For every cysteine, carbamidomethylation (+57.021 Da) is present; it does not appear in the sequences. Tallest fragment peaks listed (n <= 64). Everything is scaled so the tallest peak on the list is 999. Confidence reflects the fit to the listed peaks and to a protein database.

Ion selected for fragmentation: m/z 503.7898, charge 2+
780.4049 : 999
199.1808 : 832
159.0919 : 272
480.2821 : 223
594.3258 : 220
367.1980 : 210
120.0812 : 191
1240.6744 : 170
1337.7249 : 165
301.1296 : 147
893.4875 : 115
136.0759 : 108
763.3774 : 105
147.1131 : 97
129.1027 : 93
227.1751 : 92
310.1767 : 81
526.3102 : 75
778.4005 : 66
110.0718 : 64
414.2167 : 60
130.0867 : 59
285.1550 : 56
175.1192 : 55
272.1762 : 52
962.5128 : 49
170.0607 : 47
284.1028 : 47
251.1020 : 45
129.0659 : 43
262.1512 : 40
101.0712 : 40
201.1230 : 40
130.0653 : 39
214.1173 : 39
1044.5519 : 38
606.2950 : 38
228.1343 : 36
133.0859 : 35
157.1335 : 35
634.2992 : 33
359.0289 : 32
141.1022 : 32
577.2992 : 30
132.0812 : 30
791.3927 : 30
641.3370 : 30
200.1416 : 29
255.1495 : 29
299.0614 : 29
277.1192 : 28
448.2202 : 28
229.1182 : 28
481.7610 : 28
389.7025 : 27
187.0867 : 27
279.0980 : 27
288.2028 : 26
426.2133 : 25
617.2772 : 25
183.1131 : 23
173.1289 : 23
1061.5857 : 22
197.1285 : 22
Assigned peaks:
y1	147.1131
y2	310.1767
y3	367.1980
y4	480.2821
y5	594.3258
y6	780.4049
y7	893.4875
b2	227.1751
y1-H2O	129.1027
y1-NH3	130.0867
y5-NH3	577.2992
y6-NH3	763.3774
a2	199.1808
internal NL-CO	200.1416
internal NL	228.1343
internal NLG	285.1550
internal WN	301.1296
internal IWN	414.2167
internal NLGY	448.2202
Imm-Y	136.0759
Imm-W	159.0919
Ranked matches: {"LIWNLGYK": 0.99}
Elemental formula: C50H75N11O11 | Calculated mass: 1005.5648 Da | Explained intensity: 66% | Backbone bonds with an ion: 7 of 7 | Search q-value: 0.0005 | Organism: Trypanosoma brucei | Precursor neutral mass: 1005.565 Da | Order taken from the database: none

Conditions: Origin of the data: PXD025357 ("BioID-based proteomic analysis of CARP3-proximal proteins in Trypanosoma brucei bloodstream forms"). The sample analysed here came from Trypanosoma brucei. The sample: material: cells; time: bloodstream form. Protein digestion was performed with trypsin. Run on Q Exactive. Fragments with a clear isotope pattern were recalculated as singly charged ions.